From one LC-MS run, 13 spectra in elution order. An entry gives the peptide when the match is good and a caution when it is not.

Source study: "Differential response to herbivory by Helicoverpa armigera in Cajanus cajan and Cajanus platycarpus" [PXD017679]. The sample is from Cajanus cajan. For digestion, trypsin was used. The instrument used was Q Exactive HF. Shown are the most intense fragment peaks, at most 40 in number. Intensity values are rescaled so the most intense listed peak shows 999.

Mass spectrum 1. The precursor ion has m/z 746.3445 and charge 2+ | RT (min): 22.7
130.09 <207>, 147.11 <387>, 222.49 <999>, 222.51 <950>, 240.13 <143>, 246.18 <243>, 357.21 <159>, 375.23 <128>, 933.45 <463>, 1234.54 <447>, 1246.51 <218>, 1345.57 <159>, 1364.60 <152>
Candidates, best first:
  KEGEDGEAATEEVK (90%)
Modified residues: none | Backbone bonds with an ion: 5 of 13 | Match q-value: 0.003
Peak identities:
130.09 → y1-NH3
147.11 → y1
240.13 → b2-H2O
246.18 → y2
357.21 → y3-H2O
375.23 → y3
933.45 → y9
1234.54 → y12
1246.51 → b12
1345.57 → b13

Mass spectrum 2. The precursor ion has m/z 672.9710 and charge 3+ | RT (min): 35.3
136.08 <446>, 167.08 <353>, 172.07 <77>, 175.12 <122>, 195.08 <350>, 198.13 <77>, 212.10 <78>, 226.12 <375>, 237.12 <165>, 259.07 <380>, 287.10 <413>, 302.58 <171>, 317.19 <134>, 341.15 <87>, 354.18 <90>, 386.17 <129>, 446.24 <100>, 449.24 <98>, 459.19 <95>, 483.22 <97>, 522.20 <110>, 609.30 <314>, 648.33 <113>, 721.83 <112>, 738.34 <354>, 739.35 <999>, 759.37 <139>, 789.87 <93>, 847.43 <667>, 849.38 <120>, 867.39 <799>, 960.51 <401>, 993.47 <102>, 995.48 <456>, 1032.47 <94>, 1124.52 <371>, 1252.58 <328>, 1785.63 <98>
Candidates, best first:
  QM[Oxidation]YTPQQEKEEYEAAR (99%)
Modified residues: oxidation on M2 | Backbone bonds with an ion: 11 of 15 | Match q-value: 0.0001
Peak identities:
136.08 → immonium Y
175.12 → y1
212.10 → b2-CH4SO
226.12 → int. PQ
259.07 → b2-NH3
317.19 → y3
354.18 → int. PQQ
386.17 → int. QQE
446.24 → y4
483.22 → int. PQQE
522.20 → b4-H2O
609.30 → y5
738.34 → y6
739.35 → y12^2
789.87 → y13^2
849.38 → y7-H2O
867.39 → y7
995.48 → y8
1124.52 → y9
1252.58 → y10

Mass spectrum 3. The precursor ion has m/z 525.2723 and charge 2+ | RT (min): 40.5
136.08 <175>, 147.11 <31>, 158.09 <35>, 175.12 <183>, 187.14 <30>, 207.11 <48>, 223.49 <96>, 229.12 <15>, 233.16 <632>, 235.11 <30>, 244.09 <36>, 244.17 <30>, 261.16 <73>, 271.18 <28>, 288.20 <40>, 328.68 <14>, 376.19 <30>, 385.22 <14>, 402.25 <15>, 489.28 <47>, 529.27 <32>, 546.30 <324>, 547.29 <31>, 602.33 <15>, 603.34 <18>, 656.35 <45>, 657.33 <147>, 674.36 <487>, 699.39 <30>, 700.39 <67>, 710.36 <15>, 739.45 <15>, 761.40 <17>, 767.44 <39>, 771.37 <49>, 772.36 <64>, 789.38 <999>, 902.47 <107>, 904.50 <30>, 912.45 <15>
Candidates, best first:
  FIDQGSNLR (99%)
Modified residues: none | Backbone bonds with an ion: 8 of 8 | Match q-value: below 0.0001
Peak identities:
158.09 → y1-NH3
175.12 → y1
229.12 → int. ID
233.16 → a2
244.09 → int. DQ
261.16 → b2
271.18 → y2-NH3
288.20 → y2
328.68 → y6-H2O^2
376.19 → b3
385.22 → y3-NH3
402.25 → y3
489.28 → y4
529.27 → y5-NH3
546.30 → y5
656.35 → y6-H2O
657.33 → y6-NH3
674.36 → y6
771.37 → y7-H2O
772.36 → y7-NH3
789.38 → y7
902.47 → y8

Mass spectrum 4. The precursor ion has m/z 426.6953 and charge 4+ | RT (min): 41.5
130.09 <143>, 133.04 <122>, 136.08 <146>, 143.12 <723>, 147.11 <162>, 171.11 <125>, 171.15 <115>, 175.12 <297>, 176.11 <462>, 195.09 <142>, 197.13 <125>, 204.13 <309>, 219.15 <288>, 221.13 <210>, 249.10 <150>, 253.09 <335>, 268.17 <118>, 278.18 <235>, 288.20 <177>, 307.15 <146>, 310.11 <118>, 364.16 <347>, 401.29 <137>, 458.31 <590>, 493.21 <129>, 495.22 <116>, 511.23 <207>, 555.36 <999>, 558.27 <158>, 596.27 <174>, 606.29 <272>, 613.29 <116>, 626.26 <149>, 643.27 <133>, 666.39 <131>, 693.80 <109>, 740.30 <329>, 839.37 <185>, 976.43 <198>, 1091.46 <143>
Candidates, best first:
  AVFTGHDHVNDFC[Carbamidomethyl]GK (99%)
Modified residues: carbamidomethylation on C13 | Backbone bonds with an ion: 12 of 14 | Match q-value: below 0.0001
Peak identities:
130.09 → y1-NH3
133.04 → immonium C(cam)
143.12 → a2
147.11 → y1
171.11 → b2
204.13 → y2
310.11 → int. GHD
364.16 → y3
511.23 → y4
626.26 → y5
643.27 → y11^2
693.80 → y12^2
740.30 → y6
839.37 → y7
976.43 → y8
1091.46 → y9
Likely also present: LEHDTQPGLLR, 3+, precursor 426.90. Ions: y1 175.12, y2 288.20, y3 401.29, y4 458.31, b4 495.22, y5 555.36, b5 596.27

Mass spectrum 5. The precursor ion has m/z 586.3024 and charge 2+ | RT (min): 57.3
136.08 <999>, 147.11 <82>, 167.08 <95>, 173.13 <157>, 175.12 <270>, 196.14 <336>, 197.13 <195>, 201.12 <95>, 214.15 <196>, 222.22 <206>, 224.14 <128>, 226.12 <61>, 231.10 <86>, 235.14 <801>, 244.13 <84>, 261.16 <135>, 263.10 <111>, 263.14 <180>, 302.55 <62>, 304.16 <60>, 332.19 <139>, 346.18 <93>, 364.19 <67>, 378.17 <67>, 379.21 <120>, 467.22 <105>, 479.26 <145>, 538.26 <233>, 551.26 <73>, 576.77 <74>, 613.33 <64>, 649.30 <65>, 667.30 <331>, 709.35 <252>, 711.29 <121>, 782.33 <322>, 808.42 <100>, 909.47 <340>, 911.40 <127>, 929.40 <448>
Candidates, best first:
  YVTVTEFANK (99%)
Modified residues: none | Backbone bonds with an ion: 7 of 9 | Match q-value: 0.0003
Peak identities:
136.08 → immonium Y
147.11 → y1
173.13 → int. VT-CO
201.12 → int. VT
231.10 → int. TE
235.14 → a2
244.13 → y2-NH3
261.16 → y2
263.14 → b2
332.19 → y3
346.18 → b3-H2O
364.19 → b3
378.17 → int. TEF
479.26 → y4
709.35 → y6
808.42 → y7
909.47 → y8

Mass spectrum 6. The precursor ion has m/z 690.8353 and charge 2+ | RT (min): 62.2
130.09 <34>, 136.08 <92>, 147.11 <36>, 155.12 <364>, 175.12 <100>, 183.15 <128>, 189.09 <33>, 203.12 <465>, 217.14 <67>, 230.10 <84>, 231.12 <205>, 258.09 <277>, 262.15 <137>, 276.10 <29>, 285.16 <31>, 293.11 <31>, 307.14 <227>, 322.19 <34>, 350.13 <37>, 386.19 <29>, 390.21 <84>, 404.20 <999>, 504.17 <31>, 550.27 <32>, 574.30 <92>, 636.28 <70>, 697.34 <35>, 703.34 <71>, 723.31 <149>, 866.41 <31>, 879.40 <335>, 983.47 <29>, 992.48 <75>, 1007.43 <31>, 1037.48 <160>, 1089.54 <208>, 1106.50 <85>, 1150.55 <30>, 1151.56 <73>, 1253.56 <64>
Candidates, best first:
  VMIGNYEGIPC[Carbamidomethyl]K (70%)
  VMLGNYEGIPC[Carbamidomethyl]K (30%)
Leucine and isoleucine cannot be told apart here.
Peak identities for the leading candidate:
130.09 → y1-NH3
136.08 → immonium Y
147.11 → y1
203.12 → a2
230.10 → int. PC[Carbamidomethyl]-CO
231.12 → b2
258.09 → int. PC[Carbamidomethyl]
285.16 → int. IGN
293.11 → int. YE
307.14 → y2
350.13 → int. YEG
386.19 → y3-H2O
404.20 → y3
574.30 → y5
703.34 → y6
866.41 → y7
1037.48 → y9
1150.55 → y10

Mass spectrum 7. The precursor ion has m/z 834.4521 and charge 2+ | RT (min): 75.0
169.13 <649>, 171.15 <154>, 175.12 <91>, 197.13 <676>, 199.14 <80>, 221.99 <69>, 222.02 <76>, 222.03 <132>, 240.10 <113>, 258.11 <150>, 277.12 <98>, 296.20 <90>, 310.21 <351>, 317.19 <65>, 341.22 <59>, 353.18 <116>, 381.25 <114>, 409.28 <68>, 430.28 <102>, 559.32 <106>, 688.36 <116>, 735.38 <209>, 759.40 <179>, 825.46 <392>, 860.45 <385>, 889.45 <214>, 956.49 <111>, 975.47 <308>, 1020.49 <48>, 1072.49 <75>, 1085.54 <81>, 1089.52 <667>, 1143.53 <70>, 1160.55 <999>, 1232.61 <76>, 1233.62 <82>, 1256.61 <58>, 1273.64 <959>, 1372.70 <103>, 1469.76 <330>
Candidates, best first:
  VVPVLANDTAEELAAR (99%)
Modified residues: none | Backbone bonds with an ion: 13 of 15 | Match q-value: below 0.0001
Peak identities:
169.13 → int. VP-CO
171.15 → a2
175.12 → y1
197.13 → int. VP
199.14 → b2
296.20 → b3
310.21 → int. PVL
317.19 → y3
381.25 → int. PVLA
409.28 → int. VPVL
430.28 → y4
559.32 → y5
688.36 → y6
735.38 → y14^2
759.40 → y7
860.45 → y8
975.47 → y9
1072.49 → y10-NH3
1089.52 → y10
1143.53 → y11-NH3
1160.55 → y11
1256.61 → y12-NH3
1273.64 → y12
1372.70 → y13
1469.76 → y14

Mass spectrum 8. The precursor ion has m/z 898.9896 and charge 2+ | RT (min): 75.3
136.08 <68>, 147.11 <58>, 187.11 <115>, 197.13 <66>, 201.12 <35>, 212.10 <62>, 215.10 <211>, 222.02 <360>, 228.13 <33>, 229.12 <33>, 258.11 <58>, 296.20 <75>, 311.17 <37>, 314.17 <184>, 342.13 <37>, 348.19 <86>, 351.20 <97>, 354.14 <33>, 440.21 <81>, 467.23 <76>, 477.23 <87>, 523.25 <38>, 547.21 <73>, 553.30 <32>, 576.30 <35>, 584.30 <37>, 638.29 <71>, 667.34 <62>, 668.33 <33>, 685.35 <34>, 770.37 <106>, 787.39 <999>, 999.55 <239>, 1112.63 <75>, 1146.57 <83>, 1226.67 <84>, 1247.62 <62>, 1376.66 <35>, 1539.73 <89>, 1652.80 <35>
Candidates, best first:
  LTVEQNIVIPNVENSK (99%)
Modified residues: none | Backbone bonds with an ion: 8 of 15 | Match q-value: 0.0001
Peak identities:
147.11 → y1
197.13 → b2-H2O
201.12 → int. TV
212.10 → int. PN
228.13 → int. NI
229.12 → int. VE
258.11 → int. EQ
296.20 → b3-H2O
311.17 → int. PNV
348.19 → y3
440.21 → int. PNVE
477.23 → y4
553.30 → b5-H2O
576.30 → y5
667.34 → b6-H2O
668.33 → b6-NH3
685.35 → b6
770.37 → y7-NH3
787.39 → y7
999.55 → y9
1112.63 → y10
1226.67 → y11

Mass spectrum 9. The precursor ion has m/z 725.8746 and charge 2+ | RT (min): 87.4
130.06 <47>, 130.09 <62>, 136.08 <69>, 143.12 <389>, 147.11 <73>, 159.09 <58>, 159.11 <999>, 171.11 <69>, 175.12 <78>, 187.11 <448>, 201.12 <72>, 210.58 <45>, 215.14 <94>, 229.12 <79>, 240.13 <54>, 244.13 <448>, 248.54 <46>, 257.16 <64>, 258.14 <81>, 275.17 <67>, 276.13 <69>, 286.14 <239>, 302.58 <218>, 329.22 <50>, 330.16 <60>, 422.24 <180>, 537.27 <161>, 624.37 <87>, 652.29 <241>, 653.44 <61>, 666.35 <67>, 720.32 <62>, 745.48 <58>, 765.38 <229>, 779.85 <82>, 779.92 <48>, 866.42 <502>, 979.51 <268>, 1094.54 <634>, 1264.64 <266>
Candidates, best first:
  SVGIDLTLDDFQK (99%)
Modified residues: none | Backbone bonds with an ion: 11 of 12 | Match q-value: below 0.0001
Peak identities:
130.09 → y1-NH3
143.12 → int. GI-CO
147.11 → y1
159.11 → a2
171.11 → int. GI
187.11 → b2
201.12 → int. ID-CO
215.14 → int. LT
229.12 → int. ID
244.13 → b3
257.16 → y2-H2O
258.14 → y2-NH3
275.17 → y2
276.13 → int. FQ
286.14 → int. GID
330.16 → int. DLT
422.24 → y3
537.27 → y4
652.29 → y5
765.38 → y6
866.42 → y7
979.51 → y8
1094.54 → y9
1264.64 → y11

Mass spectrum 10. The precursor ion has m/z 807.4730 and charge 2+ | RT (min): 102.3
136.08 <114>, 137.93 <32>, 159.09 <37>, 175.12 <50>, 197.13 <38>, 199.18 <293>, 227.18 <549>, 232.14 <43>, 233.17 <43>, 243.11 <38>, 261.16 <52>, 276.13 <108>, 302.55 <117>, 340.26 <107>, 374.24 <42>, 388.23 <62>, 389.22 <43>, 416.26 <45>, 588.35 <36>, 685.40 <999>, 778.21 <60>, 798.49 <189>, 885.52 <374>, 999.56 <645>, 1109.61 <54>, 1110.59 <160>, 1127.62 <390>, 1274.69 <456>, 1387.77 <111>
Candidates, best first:
  LLIFQNSLPSLGVGR (99%)
Modified residues: none | Backbone bonds with an ion: 11 of 14 | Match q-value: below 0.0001
Peak identities:
175.12 → y1
199.18 → a2
227.18 → b2
232.14 → y2
233.17 → int. IF-CO
243.11 → int. QN
261.16 → int. IF
276.13 → int. FQ
340.26 → b3
374.24 → int. LIF
388.23 → y4
389.22 → int. IFQ
588.35 → y6
685.40 → y7
798.49 → y8
885.52 → y9
999.56 → y10
1109.61 → y11-H2O
1110.59 → y11-NH3
1127.62 → y11
1274.69 → y12
1387.77 → y13

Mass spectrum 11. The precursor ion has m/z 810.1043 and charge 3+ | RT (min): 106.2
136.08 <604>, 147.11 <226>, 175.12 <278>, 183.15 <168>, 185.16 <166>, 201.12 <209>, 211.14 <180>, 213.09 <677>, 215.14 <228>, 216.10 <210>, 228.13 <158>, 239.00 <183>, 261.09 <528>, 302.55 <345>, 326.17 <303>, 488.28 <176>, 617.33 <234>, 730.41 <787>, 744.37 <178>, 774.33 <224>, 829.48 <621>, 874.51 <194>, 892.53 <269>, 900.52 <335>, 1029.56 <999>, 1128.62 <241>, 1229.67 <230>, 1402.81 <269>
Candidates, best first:
  KINIDAGKEETTVEAVLEELAR (90%)
Modified residues: none | Backbone bonds with an ion: 9 of 21 | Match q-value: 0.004
Peak identities:
175.12 → y1
201.12 → int. TV
228.13 → int. IN
488.28 → y4
617.33 → y5
730.41 → y6
829.48 → y7
900.52 → y8
1029.56 → y9
1128.62 → y10
1229.67 → y11

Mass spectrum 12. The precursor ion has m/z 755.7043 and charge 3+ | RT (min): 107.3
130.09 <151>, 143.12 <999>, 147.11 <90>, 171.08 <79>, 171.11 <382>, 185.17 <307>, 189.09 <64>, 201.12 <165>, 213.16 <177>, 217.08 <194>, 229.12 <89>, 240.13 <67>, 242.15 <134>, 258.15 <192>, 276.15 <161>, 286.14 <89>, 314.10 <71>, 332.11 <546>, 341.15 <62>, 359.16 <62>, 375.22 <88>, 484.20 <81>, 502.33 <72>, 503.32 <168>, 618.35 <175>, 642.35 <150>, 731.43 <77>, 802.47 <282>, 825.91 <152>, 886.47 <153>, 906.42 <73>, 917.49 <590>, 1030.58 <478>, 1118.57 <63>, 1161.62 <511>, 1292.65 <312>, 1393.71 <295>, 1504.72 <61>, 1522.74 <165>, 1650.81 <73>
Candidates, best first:
  GLTDDLGAETMMIDALDKVEK (99%)
Modified residues: none | Backbone bonds with an ion: 15 of 20 | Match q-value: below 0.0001
Peak identities:
130.09 → y1-NH3
143.12 → a2
147.11 → y1
171.11 → b2
189.09 → int. TD-CO
201.12 → int. DL-CO
217.08 → int. TD
229.12 → int. DL
242.15 → int. LGA
258.15 → y2-H2O
276.15 → y2
286.14 → int. DLG
314.10 → int. TDD-H2O
332.11 → int. TDD
359.16 → int. GAET
375.22 → y3
484.20 → b5-H2O
503.32 → y4
618.35 → y5
731.43 → y6
802.47 → y7
825.91 → y15^2
917.49 → y8
1030.58 → y9
1161.62 → y10
1292.65 → y11
1393.71 → y12
1522.74 → y13
1650.81 → y15

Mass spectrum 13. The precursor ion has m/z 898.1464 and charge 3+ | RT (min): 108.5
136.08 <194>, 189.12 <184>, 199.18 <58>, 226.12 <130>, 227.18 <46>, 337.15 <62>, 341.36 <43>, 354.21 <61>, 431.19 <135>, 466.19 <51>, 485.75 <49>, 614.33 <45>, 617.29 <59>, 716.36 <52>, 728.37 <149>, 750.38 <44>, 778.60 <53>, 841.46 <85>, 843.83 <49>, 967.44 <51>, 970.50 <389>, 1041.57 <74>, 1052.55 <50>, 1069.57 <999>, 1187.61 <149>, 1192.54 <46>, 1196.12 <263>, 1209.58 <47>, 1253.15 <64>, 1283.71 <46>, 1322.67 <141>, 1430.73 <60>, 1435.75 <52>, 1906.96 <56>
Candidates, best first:
  KGPAPYNLEVPTYTFLDENKLLIG (90%)
Modified residues: none | Backbone bonds with an ion: 10 of 23 | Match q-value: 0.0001
Peak identities:
136.08 → immonium Y
189.12 → y2
199.18 → int. LL-CO
226.12 → int. GPA
227.18 → int. LL
354.21 → b4
485.75 → b9^2
614.33 → b6
617.29 → int. PYNLE
716.36 → int. PYNLEV
728.37 → b7
841.46 → b8
970.50 → b9
1041.57 → a10
1052.55 → b10-NH3
1069.57 → b10
1196.12 → b21^2
1430.73 → b13
1906.96 → b17